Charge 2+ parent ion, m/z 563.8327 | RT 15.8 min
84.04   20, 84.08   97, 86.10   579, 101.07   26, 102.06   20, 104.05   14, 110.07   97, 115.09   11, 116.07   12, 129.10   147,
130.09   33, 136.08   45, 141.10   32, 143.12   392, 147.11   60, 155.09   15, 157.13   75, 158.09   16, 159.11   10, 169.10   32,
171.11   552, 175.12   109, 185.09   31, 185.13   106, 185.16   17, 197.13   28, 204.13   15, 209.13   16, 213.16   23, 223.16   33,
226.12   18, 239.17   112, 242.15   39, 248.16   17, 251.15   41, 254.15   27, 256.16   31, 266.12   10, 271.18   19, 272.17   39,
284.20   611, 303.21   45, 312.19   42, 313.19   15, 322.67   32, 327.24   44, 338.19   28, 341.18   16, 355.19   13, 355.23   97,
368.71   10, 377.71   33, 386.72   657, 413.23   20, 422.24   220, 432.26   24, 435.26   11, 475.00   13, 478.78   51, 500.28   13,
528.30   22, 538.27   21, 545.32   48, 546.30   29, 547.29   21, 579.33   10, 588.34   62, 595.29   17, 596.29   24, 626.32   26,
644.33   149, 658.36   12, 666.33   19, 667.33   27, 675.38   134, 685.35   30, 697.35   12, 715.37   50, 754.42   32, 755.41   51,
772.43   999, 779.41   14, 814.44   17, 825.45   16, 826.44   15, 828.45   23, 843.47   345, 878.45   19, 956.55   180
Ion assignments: E-18 immonium = 84.04, K-17 immonium = 84.08, L/I immonium = 86.10, E immonium = 102.06, y(1)-18 = 129.10, y(1)-17 = 130.09, internal-AP-28 = 141.10, a(2) = 143.12, y(1) = 147.11, internal-IA-28 = 157.13, internal-AP = 169.10, b(2) = 171.11, internal-PS = 185.09, internal-IA = 185.13, internal-VI-28 = 185.16, internal-VI = 213.16, b(3) = 284.20, y(2) = 303.21, a(4) = 327.24, y(6)^2 = 338.19, internal-PSGV = 341.18, b(4) = 355.23, y(7)-18^2 = 377.71, y(7)^2 = 386.72, y(8)-18^2 = 413.23, y(8)^2 = 422.24, y(3) = 432.26, y(9)^2 = 478.78, y(5) = 588.34, internal-PSGVER = 626.32, y(6)-17 = 658.36, y(6) = 675.38, y(7)-18 = 754.42, y(7) = 772.43, y(8)-18 = 825.45, y(8)-17 = 826.44, y(8) = 843.47, y(9) = 956.55
Candidates, best first:
1. AVIAPSGVERK: confident
Molecular formula: C49H87N15O15
Explained intensity: 79%
Bond coverage: 8 of 10
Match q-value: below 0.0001
Source protein: NADH dehydrogenase [ubiquinone] 1 beta subcomplex subunit 11, mitochondrial (Ndufb11, A6JZT7)
Species: Rattus norvegicus
Observed mass: 1125.651 Da
Residues whose order the peaks leave open: A1-V2, G7-V8
Another precursor seems to contribute: KHQALQAEIAGHEPR (3+), giving y(1) = 175.12, y(2) = 272.17, y(4) = 538.27, y(5) = 595.29, y(6) = 666.33, y(7) = 779.41

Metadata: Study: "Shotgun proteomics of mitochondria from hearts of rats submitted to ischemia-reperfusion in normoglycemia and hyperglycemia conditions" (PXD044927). The sample material stems from Rattus norvegicus. The sample: material: cardiac mitochondria; treatment: ex vivo ischemia-reperfusion; medium: hyperglycemic Krebs-Henseleit buffer. The proteins underwent trypsin digestion. Mass spectrometer used: Q Exactive HF.